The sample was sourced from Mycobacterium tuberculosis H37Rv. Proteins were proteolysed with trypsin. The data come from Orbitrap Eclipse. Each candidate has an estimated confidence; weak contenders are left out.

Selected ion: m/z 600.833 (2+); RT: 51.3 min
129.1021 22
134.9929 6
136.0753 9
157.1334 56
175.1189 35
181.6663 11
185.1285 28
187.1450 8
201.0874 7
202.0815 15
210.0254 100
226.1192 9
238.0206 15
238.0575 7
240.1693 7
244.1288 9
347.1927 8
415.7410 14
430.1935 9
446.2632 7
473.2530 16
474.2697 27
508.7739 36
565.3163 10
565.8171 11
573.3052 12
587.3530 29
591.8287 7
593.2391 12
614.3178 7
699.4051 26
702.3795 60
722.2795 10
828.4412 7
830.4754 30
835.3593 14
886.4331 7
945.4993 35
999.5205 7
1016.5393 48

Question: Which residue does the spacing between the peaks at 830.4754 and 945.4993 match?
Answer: gap=115.0239; residue=aspartate (D); residue mass=115.0269

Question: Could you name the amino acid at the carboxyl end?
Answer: R, that is, arginine.

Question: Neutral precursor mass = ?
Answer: 1199.651 Da, the result of (m/z minus 1.00728) times 2.

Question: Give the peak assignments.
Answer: 702.3795 (y6), 157.1334 (a2), 1016.5393 (y9), 508.7739 (y9(2+)), 175.1189 (y1), 945.4993 (y8), 830.4754 (y7), 587.3530 (y5), 185.1285 (b2), 474.2697 (y4), 473.2530 (y8(2+)), 415.7410 (y7(2+)), 565.8171 (y10(2+) iso1), 565.3163 (y10(2+)), 430.1935 (internal-ADKD), 244.1288 (internal-DK), 614.3178 (b6), 999.5205 (y9-NH3), 591.8287 (p-H2O(2+))

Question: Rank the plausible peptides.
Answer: {"ALADKDIALDR": "99%"}